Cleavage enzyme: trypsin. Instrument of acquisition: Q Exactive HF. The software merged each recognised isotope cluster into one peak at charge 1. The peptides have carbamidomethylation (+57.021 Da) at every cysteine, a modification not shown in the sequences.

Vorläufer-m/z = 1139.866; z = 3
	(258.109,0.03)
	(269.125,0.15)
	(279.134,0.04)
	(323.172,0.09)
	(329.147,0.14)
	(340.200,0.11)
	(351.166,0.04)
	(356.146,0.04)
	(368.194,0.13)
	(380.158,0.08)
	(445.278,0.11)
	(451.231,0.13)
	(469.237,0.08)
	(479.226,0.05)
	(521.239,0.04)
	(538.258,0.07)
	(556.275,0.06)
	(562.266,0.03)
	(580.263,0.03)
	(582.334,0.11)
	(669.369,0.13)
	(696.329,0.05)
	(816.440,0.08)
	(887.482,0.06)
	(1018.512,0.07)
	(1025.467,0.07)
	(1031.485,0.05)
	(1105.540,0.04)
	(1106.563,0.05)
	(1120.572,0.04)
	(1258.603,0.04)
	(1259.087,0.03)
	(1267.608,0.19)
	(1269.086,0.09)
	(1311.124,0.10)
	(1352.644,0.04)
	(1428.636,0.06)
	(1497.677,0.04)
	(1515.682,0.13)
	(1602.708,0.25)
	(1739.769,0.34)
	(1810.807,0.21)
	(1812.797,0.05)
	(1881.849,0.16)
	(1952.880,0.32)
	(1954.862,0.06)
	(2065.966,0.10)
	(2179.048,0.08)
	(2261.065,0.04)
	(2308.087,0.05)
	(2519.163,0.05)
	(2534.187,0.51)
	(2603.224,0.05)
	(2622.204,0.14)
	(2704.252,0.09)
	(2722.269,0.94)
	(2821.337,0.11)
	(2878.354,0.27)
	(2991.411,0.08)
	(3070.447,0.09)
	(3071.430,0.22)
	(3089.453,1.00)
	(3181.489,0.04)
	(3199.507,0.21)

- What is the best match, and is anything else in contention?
  AEQPNGVTSPEELIAAAHSSCYSMAFSHGLAGK
Certainty: 99%

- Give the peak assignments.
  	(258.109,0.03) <int. EQ>
	(269.125,0.15) <int. PNG>
	(279.134,0.04) <n/a>
	(323.172,0.09) <n/a>
	(329.147,0.14) <b3+>
	(340.200,0.11) <n/a>
	(351.166,0.04) <n/a>
	(356.146,0.04) <int. PEE>
	(368.194,0.13) <int. PNGV>
	(380.158,0.08) <n/a>
	(445.278,0.11) <y5+>
	(451.231,0.13) <n/a>
	(469.237,0.08) <n/a>
	(479.226,0.05) <n/a>
	(521.239,0.04) <n/a>
	(538.258,0.07) <n/a>
	(556.275,0.06) <int. PNGVTS>
	(562.266,0.03) <n/a>
	(580.263,0.03) <n/a>
	(582.334,0.11) <y6+>
	(669.369,0.13) <y7+>
	(696.329,0.05) <b7+>
	(816.440,0.08) <y8+>
	(887.482,0.06) <y9+>
	(1018.512,0.07) <y10+>
	(1025.467,0.07) <n/a>
	(1031.485,0.05) <n/a>
	(1105.540,0.04) <y11+>
	(1106.563,0.05) <n/a>
	(1120.572,0.04) <n/a>
	(1258.603,0.04) <y24-H2O++>
	(1259.087,0.03) <y24-NH3++>
	(1267.608,0.19) <y24++>
	(1269.086,0.09) <n/a>
	(1311.124,0.10) <y25++>
	(1352.644,0.04) <b13+>
	(1428.636,0.06) <y13+>
	(1497.677,0.04) <y14-H2O+>
	(1515.682,0.13) <y14+>
	(1602.708,0.25) <y15+>
	(1739.769,0.34) <y16+>
	(1810.807,0.21) <y17+>
	(1812.797,0.05) <n/a>
	(1881.849,0.16) <y18+>
	(1952.880,0.32) <y19+>
	(1954.862,0.06) <n/a>
	(2065.966,0.10) <y20+>
	(2179.048,0.08) <y21+>
	(2261.065,0.04) <n/a>
	(2308.087,0.05) <y22+>
	(2519.163,0.05) <n/a>
	(2534.187,0.51) <y24+>
	(2603.224,0.05) <y25-H2O+>
	(2622.204,0.14) <n/a>
	(2704.252,0.09) <y26-H2O+>
	(2722.269,0.94) <y26+>
	(2821.337,0.11) <y27+>
	(2878.354,0.27) <y28+>
	(2991.411,0.08) <n/a>
	(3070.447,0.09) <n/a>
	(3071.430,0.22) <y30-H2O+>
	(3089.453,1.00) <y30+>
	(3181.489,0.04) <n/a>
	(3199.507,0.21) <y31-H2O+>